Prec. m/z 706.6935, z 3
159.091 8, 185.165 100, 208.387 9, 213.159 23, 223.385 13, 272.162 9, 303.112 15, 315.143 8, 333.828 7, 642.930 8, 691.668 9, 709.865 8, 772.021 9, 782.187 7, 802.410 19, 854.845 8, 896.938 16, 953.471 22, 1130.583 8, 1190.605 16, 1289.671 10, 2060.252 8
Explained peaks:
185.165 a2
213.159 b2
953.471 y17 2+
802.410 y14 2+
1190.605 y11
303.112 internal-NGM
1289.671 y12
159.091 imm(W)
315.143 internal-WQ
Match: VLNGMWQVAGGHGRIEHEK (60%)
Observed mass: 2117.059 Da

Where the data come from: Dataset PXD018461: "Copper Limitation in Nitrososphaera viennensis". The sample is from Nitrososphaera viennensis EN76. Recorded for this sample: strain: EN76; material: cells; treatment: copper limitation (TETA chelator); time: 13 days; extract: TRIzol protein extract. Cleavage enzyme: trypsin. The instrument in this experiment was Q Exactive Plus. Fragment peaks have been charge-reduced to 1+ wherever their charge could be determined.